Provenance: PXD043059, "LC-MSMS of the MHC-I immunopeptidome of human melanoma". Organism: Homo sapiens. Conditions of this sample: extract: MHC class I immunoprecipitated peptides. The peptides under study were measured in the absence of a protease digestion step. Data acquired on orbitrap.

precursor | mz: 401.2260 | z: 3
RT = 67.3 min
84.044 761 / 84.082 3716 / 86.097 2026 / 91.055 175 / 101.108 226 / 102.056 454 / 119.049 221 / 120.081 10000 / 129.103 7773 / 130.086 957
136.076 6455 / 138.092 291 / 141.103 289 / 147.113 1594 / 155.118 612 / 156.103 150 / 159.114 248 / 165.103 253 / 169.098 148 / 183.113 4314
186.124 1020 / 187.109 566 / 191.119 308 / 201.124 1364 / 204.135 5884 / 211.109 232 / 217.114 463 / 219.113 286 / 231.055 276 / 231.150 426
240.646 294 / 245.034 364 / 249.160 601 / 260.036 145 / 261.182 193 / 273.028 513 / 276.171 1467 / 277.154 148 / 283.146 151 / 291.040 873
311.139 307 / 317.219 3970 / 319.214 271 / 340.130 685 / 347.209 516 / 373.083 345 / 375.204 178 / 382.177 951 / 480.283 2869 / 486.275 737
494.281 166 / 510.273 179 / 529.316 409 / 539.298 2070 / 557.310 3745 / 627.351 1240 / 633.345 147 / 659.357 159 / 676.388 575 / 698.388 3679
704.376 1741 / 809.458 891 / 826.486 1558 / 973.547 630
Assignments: [(147.113, "y1 +K"), (204.135, "y2 +G"), (317.219, "y3 +L"), (159.114, "y3 2+"), (480.283, "y4 +Y"), (240.646, "y4 2+"), (627.351, "y5 +F"), (698.388, "y6 +A"), (826.486, "y7 +K"), (973.547, "y8 +F"), (129.103, "y1-H2O"), (130.086, "y1-NH3"), (186.124, "y2-H2O"), (187.109, "y2-NH3"), (809.458, "y7-NH3"), (211.109, "b2-H2O"), (486.275, "b4-H2O"), (557.310, "b5-H2O"), (704.376, "b6-H2O"), (102.056, "a1"), (201.124, "a2"), (191.119, "int AF-CO"), (219.113, "int AF"), (249.160, "int YL-CO"), (276.171, "int FK"), (277.154, "int YL"), (283.146, "int FY-CO"), (311.139, "int FY"), (347.209, "int FKA"), (382.177, "int AFY"), (494.281, "int FKAF"), (510.273, "int KAFY"), (84.044, "immonium E-H2O"), (84.082, "immonium K-NH3"), (86.097, "immonium L/I"), (101.108, "immonium K"), (120.081, "immonium F"), (136.076, "immonium Y")]
Likeliest peptide: EVFKAFYLGK (secure, 99%)
Formula: C60H88N12O14; Cleavages seen: 8 of 9; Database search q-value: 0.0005; Protein match: Cullin-4A (CUL4A, Q13619); Precursor neutral mass: 1200.656 Da; Stretches of unproven order: E1-V2